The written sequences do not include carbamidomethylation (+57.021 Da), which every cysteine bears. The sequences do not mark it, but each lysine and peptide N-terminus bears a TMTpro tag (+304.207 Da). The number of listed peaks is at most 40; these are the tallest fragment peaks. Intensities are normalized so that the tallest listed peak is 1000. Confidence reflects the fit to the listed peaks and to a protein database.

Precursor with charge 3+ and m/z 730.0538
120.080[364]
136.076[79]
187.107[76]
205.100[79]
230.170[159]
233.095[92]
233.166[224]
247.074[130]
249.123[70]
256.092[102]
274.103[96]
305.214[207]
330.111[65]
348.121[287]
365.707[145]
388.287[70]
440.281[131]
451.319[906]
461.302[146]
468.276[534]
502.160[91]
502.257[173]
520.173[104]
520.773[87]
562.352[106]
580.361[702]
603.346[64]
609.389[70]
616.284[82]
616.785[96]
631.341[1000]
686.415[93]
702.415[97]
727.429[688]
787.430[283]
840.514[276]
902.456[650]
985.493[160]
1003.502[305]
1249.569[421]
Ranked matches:
1) YYVGDTMDVLFEK: almost certain
Modified residues: only the fixed ones
Molecular formula: C89[13C]14H156N16[15N]4O29S
Calculated mass: 2187.1419 Da
Error: -1.1 ppm
Protein: 3-hydroxyanthranilate 3,4-dioxygenase (HAAO, P46952)
Residues: 118-130
Marked peaks:
120.080[364] (immonium F)
136.076[79] (immonium Y)
187.107[76] (?)
205.100[79] (int(TM-CO))
230.170[159] (?)
233.095[92] (int(TM))
233.166[224] (?)
247.074[130] (int(MD))
249.123[70] (?)
256.092[102] (int(GDT-H2O))
274.103[96] (int(GDT))
305.214[207] (cleaved tag)
330.111[65] (int(DTM-H2O))
348.121[287] (int(DTM))
365.707[145] (?)
388.287[70] (?)
440.281[131] (a1+)
451.319[906] (y1+)
461.302[146] (?)
468.276[534] (b1+)
502.160[91] (?)
502.257[173] (?)
520.173[104] (?)
520.773[87] (?)
562.352[106] (y2-H2O+)
580.361[702] (y2+)
603.346[64] (a2+)
609.389[70] (?)
616.284[82] (?)
616.785[96] (?)
631.341[1000] (b2+)
686.415[93] (?)
702.415[97] (a3+)
727.429[688] (y3+)
787.430[283] (b4+)
840.514[276] (y4+)
902.456[650] (b5+)
985.493[160] (b6-H2O+)
1003.502[305] (b6+)
1249.569[421] (b8+)

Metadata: Sample: Homo sapiens. Experimental condition: run type: fraction series; material: spinal cord tissue; extract: high-pH reversed-phase peptide fraction; fraction: 87. The sample was digested using trypsin. Acquisition: HCD on Orbitrap Astral.